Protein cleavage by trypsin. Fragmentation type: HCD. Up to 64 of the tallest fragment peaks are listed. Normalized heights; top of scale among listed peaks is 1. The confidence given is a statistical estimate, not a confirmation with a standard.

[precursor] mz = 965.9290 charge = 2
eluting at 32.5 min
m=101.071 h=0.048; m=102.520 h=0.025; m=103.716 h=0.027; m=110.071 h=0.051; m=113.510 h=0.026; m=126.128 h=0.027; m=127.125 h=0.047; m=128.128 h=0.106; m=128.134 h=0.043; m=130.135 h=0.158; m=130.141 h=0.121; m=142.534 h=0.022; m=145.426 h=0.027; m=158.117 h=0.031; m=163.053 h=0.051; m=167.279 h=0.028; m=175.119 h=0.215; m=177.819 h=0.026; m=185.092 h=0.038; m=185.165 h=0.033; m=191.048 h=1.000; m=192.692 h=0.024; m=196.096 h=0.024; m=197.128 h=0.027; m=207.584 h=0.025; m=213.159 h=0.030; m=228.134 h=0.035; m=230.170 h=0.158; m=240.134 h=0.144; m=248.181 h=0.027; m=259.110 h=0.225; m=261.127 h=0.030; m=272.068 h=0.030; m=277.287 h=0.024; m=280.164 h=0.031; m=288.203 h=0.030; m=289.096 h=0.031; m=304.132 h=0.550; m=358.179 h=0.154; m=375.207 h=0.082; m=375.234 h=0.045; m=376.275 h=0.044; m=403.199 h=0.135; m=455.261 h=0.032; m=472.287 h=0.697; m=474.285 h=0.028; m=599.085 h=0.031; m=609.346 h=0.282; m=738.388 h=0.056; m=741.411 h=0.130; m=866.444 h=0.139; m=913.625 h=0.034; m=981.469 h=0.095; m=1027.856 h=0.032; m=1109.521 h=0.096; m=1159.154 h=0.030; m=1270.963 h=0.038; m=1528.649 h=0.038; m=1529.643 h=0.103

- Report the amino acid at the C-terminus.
  Arginine [R].

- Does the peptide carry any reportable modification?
  Yes. To be listed: carbamylation on the N-terminus, oxidation on M1 and carbamidomethylation on C5.

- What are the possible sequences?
  (+43.01)-M(+15.99)LVQC(+57.02)MQDQEHPSIR
Estimated probability: 99%

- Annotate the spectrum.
  101.071 [imm. Q], 110.071 [imm. H], 163.053 [a(1)], 175.119 [y(1)], 185.092 [int(PS)], 185.165 [int(LV-CO)], 191.048 [b(1)], 213.159 [int(LV)], 228.134 [int(VQ)], 240.134 [b(2)-CH4SO], 288.203 [y(2)], 289.096 [int(QC(+57.02))], 304.132 [b(2)], 375.207 [a(3)], 375.234 [y(3)], 403.199 [b(3)], 455.261 [y(4)-NH3], 472.287 [y(4)], 609.346 [y(5)], 738.388 [y(6)], 866.444 [y(7)], 981.469 [y(8)], 1109.521 [y(9)], 1528.649 [y(12)]

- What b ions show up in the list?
  b1, b2 and b3.

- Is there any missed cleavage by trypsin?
  None.